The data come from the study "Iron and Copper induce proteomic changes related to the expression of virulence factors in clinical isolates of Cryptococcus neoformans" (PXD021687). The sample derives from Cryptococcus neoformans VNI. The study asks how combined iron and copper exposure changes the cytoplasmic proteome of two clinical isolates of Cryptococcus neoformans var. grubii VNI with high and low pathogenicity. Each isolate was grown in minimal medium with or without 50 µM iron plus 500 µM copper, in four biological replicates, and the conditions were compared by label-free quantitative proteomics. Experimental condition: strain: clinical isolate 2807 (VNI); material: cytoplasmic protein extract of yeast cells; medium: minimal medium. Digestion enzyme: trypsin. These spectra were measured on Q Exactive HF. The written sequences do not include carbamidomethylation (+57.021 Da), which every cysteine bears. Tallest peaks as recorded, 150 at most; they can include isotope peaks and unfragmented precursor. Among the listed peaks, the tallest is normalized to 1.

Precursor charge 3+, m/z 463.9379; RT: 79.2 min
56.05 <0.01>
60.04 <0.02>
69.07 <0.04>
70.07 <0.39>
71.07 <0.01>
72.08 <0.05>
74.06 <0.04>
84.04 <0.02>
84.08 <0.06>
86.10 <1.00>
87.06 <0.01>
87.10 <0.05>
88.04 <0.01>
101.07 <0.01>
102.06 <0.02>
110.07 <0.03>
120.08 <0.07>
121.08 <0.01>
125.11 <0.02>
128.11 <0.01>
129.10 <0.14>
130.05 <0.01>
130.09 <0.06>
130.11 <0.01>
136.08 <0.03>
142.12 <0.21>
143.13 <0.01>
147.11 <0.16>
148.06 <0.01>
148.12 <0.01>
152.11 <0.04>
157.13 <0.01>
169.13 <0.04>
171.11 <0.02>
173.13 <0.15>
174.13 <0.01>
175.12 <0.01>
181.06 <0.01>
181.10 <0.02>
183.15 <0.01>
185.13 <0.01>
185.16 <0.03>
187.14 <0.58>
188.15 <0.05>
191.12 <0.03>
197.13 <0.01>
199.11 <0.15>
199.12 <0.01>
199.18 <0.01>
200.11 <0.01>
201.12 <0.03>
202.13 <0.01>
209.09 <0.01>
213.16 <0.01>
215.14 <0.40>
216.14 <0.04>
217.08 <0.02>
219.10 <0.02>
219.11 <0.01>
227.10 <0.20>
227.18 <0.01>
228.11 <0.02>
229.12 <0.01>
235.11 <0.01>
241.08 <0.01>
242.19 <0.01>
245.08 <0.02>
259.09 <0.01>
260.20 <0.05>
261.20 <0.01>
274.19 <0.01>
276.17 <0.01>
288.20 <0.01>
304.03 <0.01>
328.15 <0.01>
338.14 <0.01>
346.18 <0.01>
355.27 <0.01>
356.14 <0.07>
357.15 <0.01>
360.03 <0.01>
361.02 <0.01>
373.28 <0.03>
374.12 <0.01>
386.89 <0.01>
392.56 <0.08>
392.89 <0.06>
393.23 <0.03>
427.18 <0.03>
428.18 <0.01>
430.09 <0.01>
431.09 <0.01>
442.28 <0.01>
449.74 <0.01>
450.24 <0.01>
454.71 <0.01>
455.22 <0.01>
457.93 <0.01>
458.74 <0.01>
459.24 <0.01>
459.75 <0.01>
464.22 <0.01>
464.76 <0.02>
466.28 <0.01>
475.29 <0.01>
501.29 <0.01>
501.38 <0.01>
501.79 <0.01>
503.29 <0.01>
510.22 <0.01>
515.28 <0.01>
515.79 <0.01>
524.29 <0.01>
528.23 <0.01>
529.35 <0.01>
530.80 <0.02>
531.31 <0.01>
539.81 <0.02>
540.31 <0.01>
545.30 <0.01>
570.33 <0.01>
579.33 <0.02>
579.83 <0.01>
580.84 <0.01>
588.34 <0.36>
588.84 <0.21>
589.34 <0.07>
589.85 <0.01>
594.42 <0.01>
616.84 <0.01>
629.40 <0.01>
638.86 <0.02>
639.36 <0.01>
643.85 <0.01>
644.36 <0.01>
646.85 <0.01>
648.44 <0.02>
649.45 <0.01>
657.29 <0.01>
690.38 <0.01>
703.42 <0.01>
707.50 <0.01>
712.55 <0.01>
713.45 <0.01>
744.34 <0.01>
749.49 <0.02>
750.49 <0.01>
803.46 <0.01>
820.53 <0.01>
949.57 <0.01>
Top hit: ITPEEATFKLLK
Match confidence: 99%
Bonds covered: 11 of 11
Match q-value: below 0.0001
Precursor neutral mass: 1388.792 Da
Peak assignments:
70.07 → immonium P
71.07 → immonium P 13C
74.06 → y1++
84.04 → immonium E-H2O
84.08 → immonium K-NH3
86.10 → immonium L/I
87.10 → immonium L/I 13C
102.06 → immonium E
120.08 → immonium F
121.08 → immonium F 13C
129.10 → y1-H2O+
130.09 → y1-NH3+
130.11 → y1-H2O+ 13C
147.11 → y1+
148.12 → y1+ 13C
171.11 → int. TP-CO
181.10 → int. TP-H2O
187.14 → y3++
197.13 → b2-H2O+
199.11 → int. TP
199.18 → int. LL-CO
200.11 → int. TP 13C
209.09 → int. PE-H2O
215.14 → b2+
216.14 → b2+ 13C
227.10 → int. PE
227.18 → int. LL
228.11 → int. PE 13C
241.08 → int. EE-H2O
242.19 → y2-H2O+
259.09 → int. EE
260.20 → y2+
261.20 → y2+ 13C
276.17 → int. FK
328.15 → int. TPE
338.14 → int. PEE-H2O
355.27 → y3-H2O+
356.14 → int. PEE
357.15 → int. PEE 13C
373.28 → y3+
392.56 → y10+++
392.89 → y10+++ 13C
393.23 → y10+++ 13C2
427.18 → int. PEEA
428.18 → int. PEEA 13C
457.93 → p-H2O+++
466.28 → y8-H2O++
475.29 → y8++
501.38 → y4+
528.23 → int. PEEAT
530.80 → y9-H2O++
531.31 → y9-H2O++ 13C
539.81 → y9++
540.31 → y9++ 13C
579.33 → y10-H2O++
579.83 → y10-H2O++ 13C
588.34 → y10++
588.84 → y10++ 13C
589.34 → y10++ 13C2
638.86 → y11++
639.36 → y11++ 13C
648.44 → y5+
649.45 → y5+ 13C
749.49 → y6+
750.49 → y6+ 13C
820.53 → y7+
949.57 → y8+